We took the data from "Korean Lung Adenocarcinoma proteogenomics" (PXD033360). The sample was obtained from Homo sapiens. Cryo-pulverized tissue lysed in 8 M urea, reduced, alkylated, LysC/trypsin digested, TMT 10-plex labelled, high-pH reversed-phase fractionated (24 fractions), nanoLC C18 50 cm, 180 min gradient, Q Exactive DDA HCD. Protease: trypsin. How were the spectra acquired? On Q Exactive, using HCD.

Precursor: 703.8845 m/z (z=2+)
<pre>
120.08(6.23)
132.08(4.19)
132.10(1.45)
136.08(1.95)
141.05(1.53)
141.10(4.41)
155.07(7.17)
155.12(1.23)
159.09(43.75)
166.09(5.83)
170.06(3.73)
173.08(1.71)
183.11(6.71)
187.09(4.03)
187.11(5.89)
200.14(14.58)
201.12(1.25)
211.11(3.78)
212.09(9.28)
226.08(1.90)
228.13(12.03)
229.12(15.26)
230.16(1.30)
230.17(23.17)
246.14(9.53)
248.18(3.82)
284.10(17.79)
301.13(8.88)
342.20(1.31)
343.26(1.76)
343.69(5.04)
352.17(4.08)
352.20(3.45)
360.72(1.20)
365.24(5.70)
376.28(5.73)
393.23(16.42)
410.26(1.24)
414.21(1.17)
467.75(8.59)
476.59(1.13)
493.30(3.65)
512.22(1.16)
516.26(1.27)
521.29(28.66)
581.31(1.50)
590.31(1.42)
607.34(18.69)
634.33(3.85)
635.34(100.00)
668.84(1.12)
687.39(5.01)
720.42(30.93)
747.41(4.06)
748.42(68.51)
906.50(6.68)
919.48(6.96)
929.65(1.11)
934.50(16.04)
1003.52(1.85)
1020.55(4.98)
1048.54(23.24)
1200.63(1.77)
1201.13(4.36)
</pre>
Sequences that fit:
* [TMT6plex]-YQNIWNINL: confident, 99%
PTMs: a TMT 6/10/11-plex tag on the N-terminus; Chemical formula: C63[13C]4H100N15[15N]O17; Precursor mass error: -0.9 ppm; Share of listed intensity explained: 72%; Cleavages seen: 8 of 8; Protein's organism: Homo sapiens; Neutral mass: 1405.754 Da
Fragment annotation:
132.10  y1
246.14  y2
393.23  b1
521.29  b2
635.34  b3
748.42  b4
934.50  b5
1048.54  b6
228.13  y2-H2O
229.12  y2-NH3
342.20  y3-NH3
365.24  a1
493.30  a2
607.34  a3
720.42  a4
906.50  a5
1020.55  a6
301.13  internal WN
414.21  internal NIW
136.08  imm. Y
159.09  imm. W
230.17  whole tag